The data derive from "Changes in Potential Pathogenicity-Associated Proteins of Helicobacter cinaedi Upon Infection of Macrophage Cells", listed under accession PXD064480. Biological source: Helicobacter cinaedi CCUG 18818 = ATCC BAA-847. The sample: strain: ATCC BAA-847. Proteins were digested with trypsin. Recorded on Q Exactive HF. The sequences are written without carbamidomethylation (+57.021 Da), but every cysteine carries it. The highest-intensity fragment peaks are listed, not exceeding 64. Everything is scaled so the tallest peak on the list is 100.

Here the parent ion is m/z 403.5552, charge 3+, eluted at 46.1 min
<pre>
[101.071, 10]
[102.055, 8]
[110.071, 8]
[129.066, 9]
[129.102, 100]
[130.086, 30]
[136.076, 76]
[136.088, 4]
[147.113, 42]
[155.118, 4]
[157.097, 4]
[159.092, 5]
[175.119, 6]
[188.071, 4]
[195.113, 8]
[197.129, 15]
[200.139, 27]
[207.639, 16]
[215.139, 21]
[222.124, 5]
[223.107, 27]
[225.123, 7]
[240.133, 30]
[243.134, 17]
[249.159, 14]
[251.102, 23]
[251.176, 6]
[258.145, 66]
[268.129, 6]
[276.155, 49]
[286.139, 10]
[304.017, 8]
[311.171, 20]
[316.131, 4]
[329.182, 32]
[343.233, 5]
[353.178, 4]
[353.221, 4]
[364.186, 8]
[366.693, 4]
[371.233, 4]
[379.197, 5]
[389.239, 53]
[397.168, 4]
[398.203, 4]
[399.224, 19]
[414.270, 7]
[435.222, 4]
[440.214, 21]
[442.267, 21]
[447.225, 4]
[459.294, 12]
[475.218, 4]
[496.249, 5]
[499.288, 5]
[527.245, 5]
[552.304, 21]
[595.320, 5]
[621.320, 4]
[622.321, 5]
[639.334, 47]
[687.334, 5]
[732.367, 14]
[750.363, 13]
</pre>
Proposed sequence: AKELQSYIEK (0.99)
Backbone bonds with an ion: 8 of 9 | Protein's organism: Helicobacter cinaedi | Measured neutral mass: 1207.644 Da
Peak assignments: 147.113 y1 | 276.155 y2 | 389.239 y3 | 552.304 y4 | 639.334 y5 | 200.139 b2 | 329.182 b3 | 442.267 b4 | 129.102 y1-H2O | 130.086 y1-NH3 | 258.145 y2-H2O | 371.233 y3-H2O | 621.320 y5-H2O | 750.363 y6-NH3 | 311.171 b3-H2O | 414.270 a4 | 215.139 int EL-CO | 223.107 int SY-CO | 225.123 int EL-H2O | 243.134 int EL | 251.102 int SY | 364.186 int SYI | 499.288 int KELQ | 101.071 Q immonium | 102.055 E immonium | 136.076 Y immonium